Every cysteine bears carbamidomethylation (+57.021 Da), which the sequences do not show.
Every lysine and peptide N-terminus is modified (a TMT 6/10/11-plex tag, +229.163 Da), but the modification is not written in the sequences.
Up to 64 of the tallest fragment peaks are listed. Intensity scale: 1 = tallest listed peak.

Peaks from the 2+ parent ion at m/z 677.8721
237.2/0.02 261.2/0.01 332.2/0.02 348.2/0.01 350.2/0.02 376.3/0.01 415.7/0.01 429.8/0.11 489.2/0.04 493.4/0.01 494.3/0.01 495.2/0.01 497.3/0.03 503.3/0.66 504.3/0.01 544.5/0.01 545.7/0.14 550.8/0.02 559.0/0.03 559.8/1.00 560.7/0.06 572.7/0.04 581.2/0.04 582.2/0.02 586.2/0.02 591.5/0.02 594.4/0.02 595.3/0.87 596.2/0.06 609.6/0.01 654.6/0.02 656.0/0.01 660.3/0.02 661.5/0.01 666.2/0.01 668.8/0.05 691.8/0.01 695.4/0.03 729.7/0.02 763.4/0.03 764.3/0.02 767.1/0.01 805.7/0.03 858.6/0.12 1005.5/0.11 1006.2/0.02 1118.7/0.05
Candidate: HTNLYFLAF (very high, 99%)
Elemental formula: C64[13C]4H96N13[15N]O15 | Explained intensity: 78% | Protein: Adaptor protein complex 1 (AP-1) (PAPYR_3422, A0ABQ8UMI6) | Location: 61-69 | Protein's organism: Paratrimastix pyriformis | Precursor neutral mass: 1353.730 Da | Cleavage: one end was not made by the enzyme
Assigned peaks:
  350.2 y3
  497.3 y4
  660.3 y5
  695.4 b4
  858.6 b5
  429.8 b5++
  1005.5 b6
  503.3 b6++
  1118.7 b7
  559.8 b7++
  595.3 b8++
  668.8 p-H2O++

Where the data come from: Sample species: Paratrimastix pyriformis. Experimental condition: material: cells; tmt channels: differential centrifugation subcellular fractions (LOPIT). The digest was prepared with trypsin. Fragmentation: CID; instrument: Orbitrap Fusion. Low-resolution MS/MS; allow 0.5 m/z on fragment masses.